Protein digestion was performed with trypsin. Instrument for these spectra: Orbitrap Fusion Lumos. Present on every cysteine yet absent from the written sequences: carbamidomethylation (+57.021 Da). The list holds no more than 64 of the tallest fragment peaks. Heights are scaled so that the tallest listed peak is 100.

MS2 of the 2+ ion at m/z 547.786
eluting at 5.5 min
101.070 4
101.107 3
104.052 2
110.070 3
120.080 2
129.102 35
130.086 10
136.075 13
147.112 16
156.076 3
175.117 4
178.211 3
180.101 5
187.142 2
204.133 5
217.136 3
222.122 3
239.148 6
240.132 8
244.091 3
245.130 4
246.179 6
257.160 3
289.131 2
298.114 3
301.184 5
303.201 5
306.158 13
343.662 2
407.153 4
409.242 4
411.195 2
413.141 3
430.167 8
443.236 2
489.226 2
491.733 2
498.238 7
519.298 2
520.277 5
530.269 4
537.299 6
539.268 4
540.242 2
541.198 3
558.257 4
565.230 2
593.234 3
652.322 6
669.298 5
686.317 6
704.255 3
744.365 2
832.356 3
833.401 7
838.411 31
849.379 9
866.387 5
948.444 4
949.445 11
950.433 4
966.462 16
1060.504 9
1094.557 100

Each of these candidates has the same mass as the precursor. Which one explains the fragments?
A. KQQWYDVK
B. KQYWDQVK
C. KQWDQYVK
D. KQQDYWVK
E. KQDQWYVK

Answer: C
Matching the b and y ions to the spectrum gives 7 for A, 7 for B, 14 for C, 7 for D and 10 for E.

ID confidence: 99%
Interpreted peaks:
y1: 147.112
y2: 246.179
y3: 409.242
y4: 537.299
y5: 652.322
y6: 838.411
y7: 966.462
b2: 257.160
b3: 443.236
b4: 558.257
b5: 686.317
b5 2+: 343.662
b6: 849.379
b7: 948.444
y1-H2O: 129.102
y1-NH3: 130.086
y4-NH3: 520.277
y6-NH3 2+: 411.195
y7-NH3: 949.445
b2-H2O: 239.148
b2-NH3: 240.132
b4-H2O: 540.242
b5-NH3: 669.298
b6-NH3: 832.356
a1: 101.107
a4: 530.269
precursor-NH3 2+: 539.268
precursor: 1094.557
internal DQY: 407.153
internal QWD: 430.167
internal WDQY: 593.234
imm. Q: 101.070
imm. Y: 136.075